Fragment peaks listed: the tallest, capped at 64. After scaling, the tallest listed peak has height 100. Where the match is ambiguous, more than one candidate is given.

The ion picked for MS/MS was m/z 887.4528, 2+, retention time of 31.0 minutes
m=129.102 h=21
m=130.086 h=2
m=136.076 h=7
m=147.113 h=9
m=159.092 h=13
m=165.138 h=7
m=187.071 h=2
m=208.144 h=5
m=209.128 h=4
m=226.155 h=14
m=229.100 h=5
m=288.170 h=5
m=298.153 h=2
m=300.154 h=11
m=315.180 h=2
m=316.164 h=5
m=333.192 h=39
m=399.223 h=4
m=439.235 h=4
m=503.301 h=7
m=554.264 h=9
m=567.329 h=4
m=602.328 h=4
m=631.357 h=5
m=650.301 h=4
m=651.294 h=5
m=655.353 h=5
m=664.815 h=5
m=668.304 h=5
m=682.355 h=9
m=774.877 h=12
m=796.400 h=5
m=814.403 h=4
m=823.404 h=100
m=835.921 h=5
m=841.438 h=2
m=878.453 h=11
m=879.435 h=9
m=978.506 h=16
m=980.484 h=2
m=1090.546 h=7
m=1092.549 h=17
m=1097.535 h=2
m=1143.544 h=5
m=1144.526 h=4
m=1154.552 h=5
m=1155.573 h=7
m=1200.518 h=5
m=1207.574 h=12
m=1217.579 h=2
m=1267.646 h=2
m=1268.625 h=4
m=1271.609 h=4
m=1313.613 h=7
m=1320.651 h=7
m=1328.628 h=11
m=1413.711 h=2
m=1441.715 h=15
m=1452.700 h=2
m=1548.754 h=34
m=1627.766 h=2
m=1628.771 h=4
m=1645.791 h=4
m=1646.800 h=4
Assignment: KPPMIDNPSYQGIWK, probability 99%
Modified residues: none
Formula: C82H124N20O22S
Calculated mass: 1772.8920 Da
Mass error: -0.5 ppm
Intensity explained: 80%
Protein match: Calnexin (CANX, P27824)
Taxon: Homo sapiens
Observed mass: 1772.891 Da
Stretches of unproven order: P3-M4, P8-S9
Fragment assignments: y1-H2O 129.102, y1-NH3 130.086, imm Y 136.076, y1 147.113, imm W 159.092, b2-H2O 208.144, b2-NH3 209.128, b2 226.155, int PM 229.100, y2-H2O 315.180, y2-NH3 316.164, y2 333.192, int PPMI 439.235, y4 503.301, int PPMID 554.264, b5 567.329, y5 631.357, b12(2+) 664.815, int PPMIDN 668.304, b6 682.355, y13(2+) 774.877, b7 796.400, b14(2+) 814.403, y14(2+) 823.404, precursor-H2O(2+) 878.453, y8 978.506, b9 980.484, y9 1092.549, b10 1143.544, y10 1207.574, b11 1271.609, y11 1320.651, b12 1328.628, a13 1413.711, b13 1441.715, y13 1548.754, b14 1627.766, y14-NH3 1628.771, y14 1645.791, y14 iso1 1646.800

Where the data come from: Derived from Homo sapiens. Recorded for this sample: run type: fraction series; strain: Hep3B; material: cells; health: hepatocellular carcinoma; method: Q Exactive, data-dependent LC-MS/MS; fraction: fraction 10. Spectra were acquired by HCD fragmentation.